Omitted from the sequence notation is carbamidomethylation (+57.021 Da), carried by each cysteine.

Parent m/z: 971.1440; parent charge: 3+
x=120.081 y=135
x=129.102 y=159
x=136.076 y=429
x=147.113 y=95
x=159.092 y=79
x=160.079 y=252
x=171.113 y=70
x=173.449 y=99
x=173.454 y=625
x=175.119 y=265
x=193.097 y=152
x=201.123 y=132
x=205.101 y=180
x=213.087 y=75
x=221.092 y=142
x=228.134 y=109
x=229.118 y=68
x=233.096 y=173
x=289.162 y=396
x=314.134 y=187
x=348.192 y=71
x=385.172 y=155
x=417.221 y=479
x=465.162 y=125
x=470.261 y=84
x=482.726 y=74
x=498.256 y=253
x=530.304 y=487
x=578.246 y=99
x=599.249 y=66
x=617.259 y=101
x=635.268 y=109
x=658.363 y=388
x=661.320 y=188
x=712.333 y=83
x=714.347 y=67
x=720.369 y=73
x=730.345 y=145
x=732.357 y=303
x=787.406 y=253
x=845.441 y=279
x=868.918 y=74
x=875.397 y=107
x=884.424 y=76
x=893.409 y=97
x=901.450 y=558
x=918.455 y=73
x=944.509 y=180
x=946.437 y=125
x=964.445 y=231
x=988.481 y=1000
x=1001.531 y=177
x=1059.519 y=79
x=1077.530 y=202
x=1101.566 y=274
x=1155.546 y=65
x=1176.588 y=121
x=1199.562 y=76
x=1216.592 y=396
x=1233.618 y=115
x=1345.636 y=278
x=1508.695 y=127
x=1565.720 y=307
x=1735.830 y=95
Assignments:
* 175.119 = y1
* 289.162 = y2
* 417.221 = y3
* 530.304 = y4
* 658.363 = y5
* 787.406 = y6
* 901.450 = y7
* 988.481 = y8
* 1101.566 = y9
* 1216.592 = y10
* 1345.636 = y11
* 1508.695 = y12
* 1565.720 = y13
* 1735.830 = y15
* 233.096 = b2
* 617.259 = b6
* 730.345 = b7
* 893.409 = b8
* 964.445 = b9
* 1077.530 = b10
* 1176.588 = b11
* 1233.618 = b12
* 884.424 = y7-NH3
* 1199.562 = y10-NH3
* 599.249 = b6-H2O
* 712.333 = b7-H2O
* 875.397 = b8-H2O
* 946.437 = b9-H2O
* 1059.519 = b10-H2O
* 205.101 = a2
* 171.113 = int GI
* 193.097 = int GY-CO
* 201.123 = int LS
* 213.087 = int PD
* 221.092 = int GY
* 228.134 = int GIG
* 229.118 = int DL
* 314.134 = int TPD
* 348.192 = int ALY
* 385.172 = int PDTA
* 465.162 = int GYED
* 498.256 = int PDTAL
* 661.320 = int PDTALY
* 136.076 = imm(Y)
Potential peptides:
  MTPDTALYALVGIGYEDLSNEQLQNR (confidence 99%)
Modifications: none | Calculated monoisotopic mass: 2910.4069 Da | Mass error: +1.1 ppm | Intensity explained: 75% | Cleavages seen: 21 of 25 | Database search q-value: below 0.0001 | Precursor neutral mass: 2910.410 Da | Order not shown by the fragments: M1-T2, P3-A6

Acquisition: Species listed for the study: Sulfurospirillum multivorans and Sulfurospirillum cavolei NBRC 109482. Conditions of this sample: material: cells; extract: crude extract, short SDS gel cleanup. Enzyme: trypsin. MS instrument: Orbitrap Fusion | fragmentation: HCD.